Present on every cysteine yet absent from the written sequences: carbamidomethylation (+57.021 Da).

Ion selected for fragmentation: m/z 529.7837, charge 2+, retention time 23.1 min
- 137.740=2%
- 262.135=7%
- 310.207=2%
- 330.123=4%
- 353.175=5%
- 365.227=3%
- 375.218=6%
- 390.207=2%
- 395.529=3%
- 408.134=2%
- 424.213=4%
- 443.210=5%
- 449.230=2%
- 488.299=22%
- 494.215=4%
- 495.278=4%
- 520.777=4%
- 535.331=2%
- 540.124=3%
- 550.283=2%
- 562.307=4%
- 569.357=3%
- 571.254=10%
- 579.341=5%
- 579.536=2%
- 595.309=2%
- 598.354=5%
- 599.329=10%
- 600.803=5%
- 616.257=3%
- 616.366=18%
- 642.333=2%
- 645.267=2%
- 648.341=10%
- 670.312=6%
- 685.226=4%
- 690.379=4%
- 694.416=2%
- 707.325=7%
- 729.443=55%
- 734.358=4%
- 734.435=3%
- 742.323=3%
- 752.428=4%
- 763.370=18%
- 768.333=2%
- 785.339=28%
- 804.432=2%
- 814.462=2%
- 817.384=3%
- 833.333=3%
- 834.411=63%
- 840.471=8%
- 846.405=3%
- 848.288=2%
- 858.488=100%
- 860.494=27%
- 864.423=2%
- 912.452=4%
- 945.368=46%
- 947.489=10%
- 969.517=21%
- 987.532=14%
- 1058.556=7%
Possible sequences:
  AEELQLIDK [almost certain, 99%]
Mods: none; Formula: C46H79N11O17; Mass error: -12.0 ppm; Intensity explained: 47%; Cleavages seen: 8 of 8; Neutral mass: 1057.553 Da; Order not shown by the fragments: none
Peak identities: y2 = 262.135, y3 = 375.218, y4 = 488.299, y5 = 616.366, y6 = 729.443, y6++ = 365.227, y7 = 858.488, y8 = 987.532, b3 = 330.123, b4 = 443.210, b8 = 912.452, y5-H2O = 598.354, y5-NH3 = 599.329, y7-H2O = 840.471, y8-H2O = 969.517, parent-H2O++ = 520.777, parent = 1058.556

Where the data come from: The analysed material came from Periconia digitata. Sample details: strain: Y3 (CNCM I-4278); material: mycelium. Enzyme: trypsin. What were the spectra measured on? timsTOF Pro.